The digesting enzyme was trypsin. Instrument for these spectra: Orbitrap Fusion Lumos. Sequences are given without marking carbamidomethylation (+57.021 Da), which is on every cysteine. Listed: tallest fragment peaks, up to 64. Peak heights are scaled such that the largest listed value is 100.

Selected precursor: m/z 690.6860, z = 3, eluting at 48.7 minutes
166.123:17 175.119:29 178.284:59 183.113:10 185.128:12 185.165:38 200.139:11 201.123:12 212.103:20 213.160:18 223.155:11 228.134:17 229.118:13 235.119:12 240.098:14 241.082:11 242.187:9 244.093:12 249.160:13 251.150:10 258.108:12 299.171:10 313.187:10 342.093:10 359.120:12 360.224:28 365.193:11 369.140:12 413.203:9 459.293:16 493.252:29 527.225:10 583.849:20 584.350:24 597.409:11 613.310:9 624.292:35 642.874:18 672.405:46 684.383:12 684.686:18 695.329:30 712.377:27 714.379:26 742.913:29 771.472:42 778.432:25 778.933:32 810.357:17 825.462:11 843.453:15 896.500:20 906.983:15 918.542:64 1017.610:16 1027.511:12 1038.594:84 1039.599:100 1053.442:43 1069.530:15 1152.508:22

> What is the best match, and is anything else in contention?
- HGGLQMADQDVFVNVVGGVK (prob. 99%)

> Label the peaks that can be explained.
918.542 → y9
672.405 → y7
1053.442 → b10
771.472 → y8
624.292 → b6
695.329 → b7
493.252 → b5
360.224 → y4
1152.508 → b11
684.686 → precursor-H2O^3
228.134 → internal GGL
810.357 → b8
459.293 → y5
1017.610 → y10
359.120 → internal DQD
365.193 → b4
527.225 → b10^2
299.171 → internal GLQ
313.187 → internal VNV

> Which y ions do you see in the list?
y4, y5, y7, y8, y9 and y10.

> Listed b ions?
b4, b5, b6, b7, b8, b10 and b11.

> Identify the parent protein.
DNA repair protein RadA (radA, P24554), residues 348 to 367.

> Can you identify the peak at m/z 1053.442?
The m/z 1053.442 peak is b10, meaning the first 10 residues (HGGLQMADQD), charge 1+.